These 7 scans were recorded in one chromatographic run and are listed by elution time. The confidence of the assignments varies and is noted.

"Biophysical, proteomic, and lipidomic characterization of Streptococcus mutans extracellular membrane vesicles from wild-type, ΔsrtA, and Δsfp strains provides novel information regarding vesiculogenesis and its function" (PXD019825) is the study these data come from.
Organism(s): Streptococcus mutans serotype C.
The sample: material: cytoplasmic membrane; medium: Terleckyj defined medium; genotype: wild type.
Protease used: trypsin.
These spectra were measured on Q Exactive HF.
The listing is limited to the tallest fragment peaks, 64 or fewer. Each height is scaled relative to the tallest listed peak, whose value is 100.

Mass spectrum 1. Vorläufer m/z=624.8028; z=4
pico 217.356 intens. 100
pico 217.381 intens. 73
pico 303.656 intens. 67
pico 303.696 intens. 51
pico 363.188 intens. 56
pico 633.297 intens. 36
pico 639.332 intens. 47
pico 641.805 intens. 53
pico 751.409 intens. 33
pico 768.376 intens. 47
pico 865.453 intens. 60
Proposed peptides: {"AVNEGDKVSTHGSPVSYEYISEK": 0.60}
Annotation:
pico 217.356 intens. 100 "?"
pico 217.381 intens. 73 "?"
pico 303.656 intens. 67 "?"
pico 303.696 intens. 51 "?"
pico 363.188 intens. 56 "y3"
pico 633.297 intens. 36 "b13-NH3²⁺"
pico 639.332 intens. 47 "y5"
pico 641.805 intens. 53 "b13²⁺"
pico 751.409 intens. 33 "?"
pico 768.376 intens. 47 "y6"
pico 865.453 intens. 60 "?"

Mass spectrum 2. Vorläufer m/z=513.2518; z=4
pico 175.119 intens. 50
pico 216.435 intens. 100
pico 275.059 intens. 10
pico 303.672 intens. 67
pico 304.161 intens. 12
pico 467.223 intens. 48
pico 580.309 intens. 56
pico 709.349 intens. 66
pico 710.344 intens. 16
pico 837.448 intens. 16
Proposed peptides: {"NPNDSRTDEALKEIYER": 0.90}
Modified residues: none
Taxon: Streptococcus mutans
Annotation:
pico 175.119 intens. 50 "y1"
pico 216.435 intens. 100 "?"
pico 275.059 intens. 10 "?"
pico 303.672 intens. 67 "?"
pico 304.161 intens. 12 "y2"
pico 467.223 intens. 48 "y3"
pico 580.309 intens. 56 "y4"
pico 709.349 intens. 66 "y5"
pico 710.344 intens. 16 "?"
pico 837.448 intens. 16 "y6"

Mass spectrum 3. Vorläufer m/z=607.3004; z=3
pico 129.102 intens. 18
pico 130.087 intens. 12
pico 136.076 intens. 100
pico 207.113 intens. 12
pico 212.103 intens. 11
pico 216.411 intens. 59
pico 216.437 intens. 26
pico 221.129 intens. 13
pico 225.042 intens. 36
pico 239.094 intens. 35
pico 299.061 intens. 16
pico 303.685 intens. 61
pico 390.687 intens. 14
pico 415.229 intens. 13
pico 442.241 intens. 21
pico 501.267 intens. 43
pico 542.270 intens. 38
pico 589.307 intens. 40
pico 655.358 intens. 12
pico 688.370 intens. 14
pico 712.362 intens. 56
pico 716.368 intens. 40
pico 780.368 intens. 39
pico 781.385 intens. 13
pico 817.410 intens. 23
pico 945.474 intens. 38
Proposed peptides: {"RVADFVEQYPNPEQK": 0.90}
Modified residues: none
Taxon: Streptococcus mutans
Annotation:
pico 129.102 intens. 18 "y1-H2O"
pico 130.087 intens. 12 "y1-NH3"
pico 136.076 intens. 100 "imm Y"
pico 207.113 intens. 12 "?"
pico 212.103 intens. 11 "internal PN"
pico 216.411 intens. 59 "?"
pico 216.437 intens. 26 "?"
pico 221.129 intens. 13 "?"
pico 225.042 intens. 36 "?"
pico 239.094 intens. 35 "?"
pico 299.061 intens. 16 "?"
pico 303.685 intens. 61 "?"
pico 390.687 intens. 14 "?"
pico 415.229 intens. 13 "?"
pico 442.241 intens. 21 "b4"
pico 501.267 intens. 43 "y4"
pico 542.270 intens. 38 "?"
pico 589.307 intens. 40 "b5"
pico 655.358 intens. 12 "?"
pico 688.370 intens. 14 "b6"
pico 712.362 intens. 56 "y6"
pico 716.368 intens. 40 "?"
pico 780.368 intens. 39 "?"
pico 781.385 intens. 13 "?"
pico 817.410 intens. 23 "b7"
pico 945.474 intens. 38 "b8"

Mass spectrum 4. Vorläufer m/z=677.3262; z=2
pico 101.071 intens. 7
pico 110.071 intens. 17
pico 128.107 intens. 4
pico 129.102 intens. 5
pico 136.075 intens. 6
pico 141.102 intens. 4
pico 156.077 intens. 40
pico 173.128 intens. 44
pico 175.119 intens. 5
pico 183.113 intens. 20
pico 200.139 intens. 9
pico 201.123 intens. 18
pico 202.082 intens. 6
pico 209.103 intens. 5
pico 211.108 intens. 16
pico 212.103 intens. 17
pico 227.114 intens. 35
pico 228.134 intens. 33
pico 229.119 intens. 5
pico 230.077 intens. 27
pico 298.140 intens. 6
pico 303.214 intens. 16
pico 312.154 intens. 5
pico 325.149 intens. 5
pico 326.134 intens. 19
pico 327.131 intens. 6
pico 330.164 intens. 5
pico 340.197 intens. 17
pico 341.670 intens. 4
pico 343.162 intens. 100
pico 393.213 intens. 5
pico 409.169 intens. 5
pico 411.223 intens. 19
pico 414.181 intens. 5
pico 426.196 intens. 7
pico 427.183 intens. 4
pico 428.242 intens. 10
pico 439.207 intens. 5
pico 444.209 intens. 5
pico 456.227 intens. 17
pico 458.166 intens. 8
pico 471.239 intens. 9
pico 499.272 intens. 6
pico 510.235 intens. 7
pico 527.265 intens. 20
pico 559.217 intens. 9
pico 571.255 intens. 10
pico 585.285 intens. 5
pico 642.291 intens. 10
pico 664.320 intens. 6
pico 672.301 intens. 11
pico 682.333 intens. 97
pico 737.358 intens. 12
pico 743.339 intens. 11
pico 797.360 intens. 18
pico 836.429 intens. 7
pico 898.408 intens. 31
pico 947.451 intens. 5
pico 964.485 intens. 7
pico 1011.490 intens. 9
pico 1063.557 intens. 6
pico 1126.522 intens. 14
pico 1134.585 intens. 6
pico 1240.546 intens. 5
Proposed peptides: {"SENIFVMDDKR": 0.90}
Modified residues: none
Taxon: Streptococcus mutans
Annotation:
pico 101.071 intens. 7 "?"
pico 110.071 intens. 17 "?"
pico 128.107 intens. 4 "?"
pico 129.102 intens. 5 "?"
pico 136.075 intens. 6 "?"
pico 141.102 intens. 4 "?"
pico 156.077 intens. 40 "?"
pico 173.128 intens. 44 "?"
pico 175.119 intens. 5 "y1"
pico 183.113 intens. 20 "?"
pico 200.139 intens. 9 "?"
pico 201.123 intens. 18 "?"
pico 202.082 intens. 6 "?"
pico 209.103 intens. 5 "?"
pico 211.108 intens. 16 "?"
pico 212.103 intens. 17 "?"
pico 227.114 intens. 35 "?"
pico 228.134 intens. 33 "?"
pico 229.119 intens. 5 "?"
pico 230.077 intens. 27 "?"
pico 298.140 intens. 6 "?"
pico 303.214 intens. 16 "y2"
pico 312.154 intens. 5 "?"
pico 325.149 intens. 5 "?"
pico 326.134 intens. 19 "?"
pico 327.131 intens. 6 "?"
pico 330.164 intens. 5 "?"
pico 340.197 intens. 17 "?"
pico 341.670 intens. 4 "?"
pico 343.162 intens. 100 "?"
pico 393.213 intens. 5 "?"
pico 409.169 intens. 5 "?"
pico 411.223 intens. 19 "?"
pico 414.181 intens. 5 "?"
pico 426.196 intens. 7 "b4-H2O"
pico 427.183 intens. 4 "b4-NH3"
pico 428.242 intens. 10 "?"
pico 439.207 intens. 5 "?"
pico 444.209 intens. 5 "b4"
pico 456.227 intens. 17 "?"
pico 458.166 intens. 8 "?"
pico 471.239 intens. 9 "?"
pico 499.272 intens. 6 "?"
pico 510.235 intens. 7 "?"
pico 527.265 intens. 20 "?"
pico 559.217 intens. 9 "?"
pico 571.255 intens. 10 "?"
pico 585.285 intens. 5 "?"
pico 642.291 intens. 10 "?"
pico 664.320 intens. 6 "y5"
pico 672.301 intens. 11 "?"
pico 682.333 intens. 97 "?"
pico 737.358 intens. 12 "?"
pico 743.339 intens. 11 "?"
pico 797.360 intens. 18 "?"
pico 836.429 intens. 7 "?"
pico 898.408 intens. 31 "?"
pico 947.451 intens. 5 "?"
pico 964.485 intens. 7 "?"
pico 1011.490 intens. 9 "?"
pico 1063.557 intens. 6 "?"
pico 1126.522 intens. 14 "?"
pico 1134.585 intens. 6 "?"
pico 1240.546 intens. 5 "?"

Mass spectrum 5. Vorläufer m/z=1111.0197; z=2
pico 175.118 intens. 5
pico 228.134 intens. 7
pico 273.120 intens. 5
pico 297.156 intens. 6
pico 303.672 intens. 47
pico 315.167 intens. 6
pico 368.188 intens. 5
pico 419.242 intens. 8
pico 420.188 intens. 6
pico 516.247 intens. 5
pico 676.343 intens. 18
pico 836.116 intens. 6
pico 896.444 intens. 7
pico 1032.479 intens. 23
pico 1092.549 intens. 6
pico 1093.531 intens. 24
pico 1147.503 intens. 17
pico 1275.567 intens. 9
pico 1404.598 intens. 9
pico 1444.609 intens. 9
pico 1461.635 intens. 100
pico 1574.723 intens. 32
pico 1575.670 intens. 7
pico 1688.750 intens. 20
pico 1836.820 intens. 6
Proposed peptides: {"LNSAFNIGEQDNNQGAELMR": 0.99}
Modified residues: none
Taxon: Streptococcus mutans
Annotation:
pico 175.118 intens. 5 "y1"
pico 228.134 intens. 7 "b2"
pico 273.120 intens. 5 "internal NSA"
pico 297.156 intens. 6 "b3-H2O"
pico 303.672 intens. 47 "?"
pico 315.167 intens. 6 "b3"
pico 368.188 intens. 5 "b4-H2O"
pico 419.242 intens. 8 "y3"
pico 420.188 intens. 6 "internal NSAF"
pico 516.247 intens. 5 "b5-NH3"
pico 676.343 intens. 18 "y6"
pico 836.116 intens. 6 "?"
pico 896.444 intens. 7 "?"
pico 1032.479 intens. 23 "y9"
pico 1092.549 intens. 6 "?"
pico 1093.531 intens. 24 "?"
pico 1147.503 intens. 17 "y10"
pico 1275.567 intens. 9 "y11"
pico 1404.598 intens. 9 "y12"
pico 1444.609 intens. 9 "y13-NH3"
pico 1461.635 intens. 100 "y13"
pico 1574.723 intens. 32 "y14"
pico 1575.670 intens. 7 "?"
pico 1688.750 intens. 20 "y15"
pico 1836.820 intens. 6 "?"

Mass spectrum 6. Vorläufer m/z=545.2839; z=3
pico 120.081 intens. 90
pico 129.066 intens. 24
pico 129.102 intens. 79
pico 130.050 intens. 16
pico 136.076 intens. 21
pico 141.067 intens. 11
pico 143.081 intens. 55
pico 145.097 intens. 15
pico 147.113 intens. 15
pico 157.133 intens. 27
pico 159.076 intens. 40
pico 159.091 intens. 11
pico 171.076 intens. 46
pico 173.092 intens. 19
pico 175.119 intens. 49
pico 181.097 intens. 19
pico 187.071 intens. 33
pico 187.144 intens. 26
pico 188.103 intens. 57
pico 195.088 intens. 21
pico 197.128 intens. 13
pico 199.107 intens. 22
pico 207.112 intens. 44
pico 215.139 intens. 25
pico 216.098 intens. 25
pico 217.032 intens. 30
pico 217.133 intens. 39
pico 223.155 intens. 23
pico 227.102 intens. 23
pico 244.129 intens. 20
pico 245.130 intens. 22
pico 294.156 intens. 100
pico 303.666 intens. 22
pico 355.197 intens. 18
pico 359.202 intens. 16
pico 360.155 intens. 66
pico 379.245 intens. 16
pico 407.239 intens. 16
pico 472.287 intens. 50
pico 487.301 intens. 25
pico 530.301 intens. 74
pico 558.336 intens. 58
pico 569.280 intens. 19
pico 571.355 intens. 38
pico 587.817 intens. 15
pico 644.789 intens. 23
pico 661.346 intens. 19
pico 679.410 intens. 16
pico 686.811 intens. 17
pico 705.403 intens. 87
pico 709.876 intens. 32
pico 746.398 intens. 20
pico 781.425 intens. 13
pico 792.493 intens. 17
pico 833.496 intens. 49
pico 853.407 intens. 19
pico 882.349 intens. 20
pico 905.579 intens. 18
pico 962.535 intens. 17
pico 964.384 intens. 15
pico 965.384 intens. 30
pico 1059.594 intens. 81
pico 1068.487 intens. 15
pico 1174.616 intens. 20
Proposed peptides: {"NTPFDPEKFAQAIR": 0.99}
Modified residues: none
Taxon: Streptococcus mutans
Annotation:
pico 120.081 intens. 90 "imm F"
pico 129.066 intens. 24 "?"
pico 129.102 intens. 79 "?"
pico 130.050 intens. 16 "?"
pico 136.076 intens. 21 "?"
pico 141.067 intens. 11 "?"
pico 143.081 intens. 55 "?"
pico 145.097 intens. 15 "?"
pico 147.113 intens. 15 "?"
pico 157.133 intens. 27 "?"
pico 159.076 intens. 40 "?"
pico 159.091 intens. 11 "?"
pico 171.076 intens. 46 "?"
pico 173.092 intens. 19 "?"
pico 175.119 intens. 49 "y1"
pico 181.097 intens. 19 "?"
pico 187.071 intens. 33 "?"
pico 187.144 intens. 26 "?"
pico 188.103 intens. 57 "a2"
pico 195.088 intens. 21 "?"
pico 197.128 intens. 13 "?"
pico 199.107 intens. 22 "?"
pico 207.112 intens. 44 "?"
pico 215.139 intens. 25 "?"
pico 216.098 intens. 25 "b2"
pico 217.032 intens. 30 "?"
pico 217.133 intens. 39 "?"
pico 223.155 intens. 23 "?"
pico 227.102 intens. 23 "?"
pico 244.129 intens. 20 "?"
pico 245.130 intens. 22 "?"
pico 294.156 intens. 100 "?"
pico 303.666 intens. 22 "?"
pico 355.197 intens. 18 "internal PEK"
pico 359.202 intens. 16 "?"
pico 360.155 intens. 66 "internal PFD"
pico 379.245 intens. 16 "?"
pico 407.239 intens. 16 "?"
pico 472.287 intens. 50 "?"
pico 487.301 intens. 25 "y4"
pico 530.301 intens. 74 "y9²⁺"
pico 558.336 intens. 58 "y5"
pico 569.280 intens. 19 "?"
pico 571.355 intens. 38 "?"
pico 587.817 intens. 15 "y10²⁺"
pico 644.789 intens. 23 "?"
pico 661.346 intens. 19 "y11²⁺"
pico 679.410 intens. 16 "?"
pico 686.811 intens. 17 "?"
pico 705.403 intens. 87 "y6"
pico 709.876 intens. 32 "y12²⁺"
pico 746.398 intens. 20 "?"
pico 781.425 intens. 13 "?"
pico 792.493 intens. 17 "?"
pico 833.496 intens. 49 "y7"
pico 853.407 intens. 19 "?"
pico 882.349 intens. 20 "?"
pico 905.579 intens. 18 "?"
pico 962.535 intens. 17 "y8"
pico 964.384 intens. 15 "?"
pico 965.384 intens. 30 "?"
pico 1059.594 intens. 81 "y9"
pico 1068.487 intens. 15 "?"
pico 1174.616 intens. 20 "y10"

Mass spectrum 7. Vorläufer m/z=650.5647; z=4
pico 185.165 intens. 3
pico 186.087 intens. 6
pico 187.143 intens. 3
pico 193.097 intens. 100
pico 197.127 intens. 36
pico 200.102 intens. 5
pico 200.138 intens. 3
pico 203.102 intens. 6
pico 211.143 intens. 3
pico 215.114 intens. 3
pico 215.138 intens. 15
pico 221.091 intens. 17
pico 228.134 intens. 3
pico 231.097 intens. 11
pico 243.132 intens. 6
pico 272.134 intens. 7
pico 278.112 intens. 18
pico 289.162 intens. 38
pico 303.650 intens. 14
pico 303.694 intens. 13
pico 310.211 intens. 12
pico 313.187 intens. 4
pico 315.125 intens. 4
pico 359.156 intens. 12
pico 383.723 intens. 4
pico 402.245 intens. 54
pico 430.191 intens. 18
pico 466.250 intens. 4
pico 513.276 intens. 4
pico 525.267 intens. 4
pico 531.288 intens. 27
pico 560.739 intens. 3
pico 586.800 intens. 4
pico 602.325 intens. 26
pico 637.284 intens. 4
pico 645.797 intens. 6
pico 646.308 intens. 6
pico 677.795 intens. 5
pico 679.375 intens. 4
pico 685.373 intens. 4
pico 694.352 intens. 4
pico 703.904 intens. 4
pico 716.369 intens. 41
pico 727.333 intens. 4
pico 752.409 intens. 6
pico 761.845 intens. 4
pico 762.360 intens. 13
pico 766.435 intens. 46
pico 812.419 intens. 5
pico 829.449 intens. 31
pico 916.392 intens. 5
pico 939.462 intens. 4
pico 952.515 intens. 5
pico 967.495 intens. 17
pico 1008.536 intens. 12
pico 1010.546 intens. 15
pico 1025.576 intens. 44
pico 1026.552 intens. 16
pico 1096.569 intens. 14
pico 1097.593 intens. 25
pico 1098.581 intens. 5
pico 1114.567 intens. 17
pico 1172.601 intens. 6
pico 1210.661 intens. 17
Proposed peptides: {"GYGIMNHTFDKYM[+15.9949]PVINAEIGGR": 0.80, "GYGIM[+15.9949]NHTFDKYMPVINAEIGGR": 0.10}
Taxon: Streptococcus mutans
Annotation, assuming the first:
pico 185.165 intens. 3 "?"
pico 186.087 intens. 6 "internal NA"
pico 187.143 intens. 3 "?"
pico 193.097 intens. 100 "a2"
pico 197.127 intens. 36 "internal PV"
pico 200.102 intens. 5 "?"
pico 200.138 intens. 3 "internal IN-CO"
pico 203.102 intens. 6 "?"
pico 211.143 intens. 3 "?"
pico 215.114 intens. 3 "y2-NH3"
pico 215.138 intens. 15 "internal EI-CO"
pico 221.091 intens. 17 "b2"
pico 228.134 intens. 3 "internal IN"
pico 231.097 intens. 11 "?"
pico 243.132 intens. 6 "internal EI"
pico 272.134 intens. 7 "y3-NH3"
pico 278.112 intens. 18 "b3"
pico 289.162 intens. 38 "y3"
pico 303.650 intens. 14 "?"
pico 303.694 intens. 13 "?"
pico 310.211 intens. 12 "internal PVI"
pico 313.187 intens. 4 "?"
pico 315.125 intens. 4 "?"
pico 359.156 intens. 12 "?"
pico 383.723 intens. 4 "?"
pico 402.245 intens. 54 "y4"
pico 430.191 intens. 18 "?"
pico 466.250 intens. 4 "?"
pico 513.276 intens. 4 "y5-H2O"
pico 525.267 intens. 4 "?"
pico 531.288 intens. 27 "y5"
pico 560.739 intens. 3 "?"
pico 586.800 intens. 4 "y11²⁺"
pico 602.325 intens. 26 "y6"
pico 637.284 intens. 4 "?"
pico 645.797 intens. 6 "?"
pico 646.308 intens. 6 "p-NH3⁴⁺"
pico 677.795 intens. 5 "?"
pico 679.375 intens. 4 "?"
pico 685.373 intens. 4 "?"
pico 694.352 intens. 4 "?"
pico 703.904 intens. 4 "?"
pico 716.369 intens. 41 "y7"
pico 727.333 intens. 4 "?"
pico 752.409 intens. 6 "?"
pico 761.845 intens. 4 "?"
pico 762.360 intens. 13 "?"
pico 766.435 intens. 46 "?"
pico 812.419 intens. 5 "y8-NH3"
pico 829.449 intens. 31 "y8"
pico 916.392 intens. 5 "?"
pico 939.462 intens. 4 "?"
pico 952.515 intens. 5 "?"
pico 967.495 intens. 17 "?"
pico 1008.536 intens. 12 "y10-NH3"
pico 1010.546 intens. 15 "?"
pico 1025.576 intens. 44 "y10"
pico 1026.552 intens. 16 "?"
pico 1096.569 intens. 14 "?"
pico 1097.593 intens. 25 "?"
pico 1098.581 intens. 5 "?"
pico 1114.567 intens. 17 "?"
pico 1172.601 intens. 6 "y11"
pico 1210.661 intens. 17 "?"